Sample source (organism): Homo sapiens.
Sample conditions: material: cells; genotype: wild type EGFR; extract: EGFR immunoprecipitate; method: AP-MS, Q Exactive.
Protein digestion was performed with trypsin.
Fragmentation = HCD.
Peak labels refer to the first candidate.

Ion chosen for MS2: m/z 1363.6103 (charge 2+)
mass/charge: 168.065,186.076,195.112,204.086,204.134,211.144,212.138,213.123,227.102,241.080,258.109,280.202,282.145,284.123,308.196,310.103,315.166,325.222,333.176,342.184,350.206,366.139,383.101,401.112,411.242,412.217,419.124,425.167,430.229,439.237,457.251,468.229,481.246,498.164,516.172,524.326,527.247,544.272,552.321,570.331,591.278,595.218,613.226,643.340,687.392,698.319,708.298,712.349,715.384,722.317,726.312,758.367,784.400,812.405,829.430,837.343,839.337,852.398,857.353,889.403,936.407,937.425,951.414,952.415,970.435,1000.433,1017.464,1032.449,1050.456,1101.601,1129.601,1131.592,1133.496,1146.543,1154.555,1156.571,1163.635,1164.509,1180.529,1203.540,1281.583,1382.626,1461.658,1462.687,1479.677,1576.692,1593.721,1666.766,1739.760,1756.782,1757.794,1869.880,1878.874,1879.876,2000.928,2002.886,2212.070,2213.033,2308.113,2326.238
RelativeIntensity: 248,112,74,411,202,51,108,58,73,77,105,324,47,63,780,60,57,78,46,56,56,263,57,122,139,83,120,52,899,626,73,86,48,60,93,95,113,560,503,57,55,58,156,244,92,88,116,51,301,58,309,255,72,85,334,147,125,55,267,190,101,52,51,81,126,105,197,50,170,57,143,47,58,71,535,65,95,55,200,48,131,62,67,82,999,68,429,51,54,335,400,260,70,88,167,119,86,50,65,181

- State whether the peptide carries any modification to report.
  Yes: acetylation on the N-terminus and carbamidomethylation on C3.

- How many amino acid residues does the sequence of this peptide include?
  Its length is 23 residues.

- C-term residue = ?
  Lysine (K)

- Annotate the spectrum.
  204.134  y2 +GK
333.176  y3 +E
430.229  y4 +P
544.272  y5 +N
643.340  y6 +V
758.367  y7 +D
889.403  y8 +M
1017.464  y9 +Q
1180.529  y10 +Y
1281.583  y11 +T
1382.626  y12 +T
1479.677  y13 +P
1593.721  y14 +N
1756.782  y15 +Y
1869.880  y16 +L
2308.113  y20
1154.555  y20^2+
419.124  b3 +[Acetyl]-DTC[Carbamidomethyl]
516.172  b4 +P
613.226  b5 +P
726.312  b6 +L
857.353  b7 +M
970.435  b8 +L
1133.496  b9 +Y
315.166  y3-18
412.217  y4-18
527.247  y5-17
1000.433  y9-17
1461.658  y13-18
1576.692  y14-17
1739.760  y15-17
241.080  b2-18
401.112  b3-18
498.164  b4-18
595.218  b5-18
708.298  b6-18
839.337  b7-18
698.319  a6
195.112  internal PP
211.144  internal PL
227.102  internal PE
284.123  internal PEG
308.196  internal PPL
342.184  internal PLM
439.237  internal PPLM
468.229  internal C[Carbamidomethyl]PPL
552.321  internal PPLML
591.278  internal PTTYQ
715.384  internal PPLMLY
722.317  internal PTTYQM
1757.794  y15 iso1

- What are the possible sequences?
  [Acetyl]-DTC[Carbamidomethyl]PPLMLYNPTTYQMDVNPEGK, confident

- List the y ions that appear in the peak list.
  y2, y3, y4, y5, y6, y7, y8, y9, y10, y11, y12, y13, y14, y15, y16 and y20.

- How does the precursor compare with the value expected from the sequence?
  The mass error is -0.5 ppm, as the calculated m/z is 1363.6110.